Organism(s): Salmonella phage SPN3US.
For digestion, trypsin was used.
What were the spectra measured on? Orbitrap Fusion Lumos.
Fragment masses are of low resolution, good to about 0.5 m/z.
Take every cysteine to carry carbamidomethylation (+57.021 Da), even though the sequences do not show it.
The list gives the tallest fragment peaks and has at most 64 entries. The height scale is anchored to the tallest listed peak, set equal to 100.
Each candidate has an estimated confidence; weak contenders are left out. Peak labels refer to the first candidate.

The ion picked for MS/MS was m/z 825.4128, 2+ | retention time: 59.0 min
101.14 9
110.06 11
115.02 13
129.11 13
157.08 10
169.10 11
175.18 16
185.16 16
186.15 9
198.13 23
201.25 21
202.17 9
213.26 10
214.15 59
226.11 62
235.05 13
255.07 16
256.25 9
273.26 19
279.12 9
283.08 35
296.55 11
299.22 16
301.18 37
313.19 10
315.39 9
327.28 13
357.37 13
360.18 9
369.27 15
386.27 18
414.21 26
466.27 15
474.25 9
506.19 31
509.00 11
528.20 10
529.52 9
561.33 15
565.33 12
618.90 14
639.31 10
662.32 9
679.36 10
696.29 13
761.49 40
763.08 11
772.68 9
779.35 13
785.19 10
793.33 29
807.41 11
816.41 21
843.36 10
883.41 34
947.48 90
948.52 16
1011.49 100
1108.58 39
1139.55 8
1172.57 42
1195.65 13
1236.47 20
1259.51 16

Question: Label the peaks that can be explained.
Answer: b2 = 115.02, y1-H2O = 157.08, y1 = 175.18, b3 = 214.15, a4 = 299.22, b4 = 327.28, a5 = 386.27, b5 = 414.21, y8 2+ = 506.19, y10 2+ = 618.90, b7 = 639.31, y11 2+ = 662.32, y5 = 696.29, b9 = 807.41, precursor-H2O 2+ = 816.41, y6 = 843.36, y8 = 1011.49, y9 = 1139.55, y10 = 1236.47

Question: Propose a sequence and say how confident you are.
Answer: GGVISPQPAFM[Oxidation]QM[Oxidation]VR 99%

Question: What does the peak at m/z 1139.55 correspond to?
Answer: The annotation at m/z 1139.55 is y9, which stands for the last 9 residues (QPAFMQMVR), charge 1+.

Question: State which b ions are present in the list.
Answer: b2, b3, b4, b5, b7 and b9.

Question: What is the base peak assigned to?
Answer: m/z 1011.49 is labelled y8, which refers to the last 8 residues (PAFMQMVR), charge 1+.